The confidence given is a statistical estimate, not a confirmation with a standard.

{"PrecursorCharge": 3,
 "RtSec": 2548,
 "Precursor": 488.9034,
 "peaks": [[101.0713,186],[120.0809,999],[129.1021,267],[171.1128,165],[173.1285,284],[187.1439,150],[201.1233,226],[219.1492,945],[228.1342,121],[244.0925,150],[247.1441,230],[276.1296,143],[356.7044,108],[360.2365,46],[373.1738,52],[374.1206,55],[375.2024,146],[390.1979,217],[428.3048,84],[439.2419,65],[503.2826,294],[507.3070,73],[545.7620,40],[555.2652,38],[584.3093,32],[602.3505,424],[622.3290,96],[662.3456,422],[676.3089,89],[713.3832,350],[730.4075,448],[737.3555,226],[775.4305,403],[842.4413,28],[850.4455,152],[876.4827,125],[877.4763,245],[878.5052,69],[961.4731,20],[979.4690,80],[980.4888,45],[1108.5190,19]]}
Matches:
1. IGADEEIDDFKGR	0.99
PTMs: none | Formula: C62H97N17O24 | Share of listed intensity explained: 26% | Bonds covered: 9 of 12 | Protein match: Peptidyl-prolyl cis-trans isomerase-like 4 (Ppil4, Q9CXG3) | Protein positions: 191-203 | Neutral mass: 1463.688 Da | Stretches of unproven order: A3-D4, K11-R13
Explained peaks:
* 120.0809 = immonium F
* 171.1128 = b2
* 244.0925 = int GAD
* 360.2365 = y3
* 374.1206 = int DEE
* 507.3070 = y4
* 545.7620 = y9-H2O²⁺
* 622.3290 = y5
* 676.3089 = y12²⁺
* 737.3555 = y6
* 850.4455 = y7
* 961.4731 = y8-H2O
* 979.4690 = y8
* 1108.5190 = y9
Probable co-eluting peptide: VFQVLNEK [z=2] - b2 247.1441, b3 375.2024, y3 390.1979, y4 503.2826, y5 602.3505, y6 730.4075, y7 877.4763

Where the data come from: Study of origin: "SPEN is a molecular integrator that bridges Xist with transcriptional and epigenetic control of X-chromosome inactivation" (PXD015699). The sample analysed here came from Mus musculus. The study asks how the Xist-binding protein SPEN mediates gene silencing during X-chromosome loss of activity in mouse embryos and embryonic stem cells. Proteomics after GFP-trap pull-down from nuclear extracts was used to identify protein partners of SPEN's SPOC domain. Sample conditions: material: nuclear extract; extract: GFP-trap immunoprecipitate. Digestion: trypsin. Acquired on Q Exactive HF-X with HCD.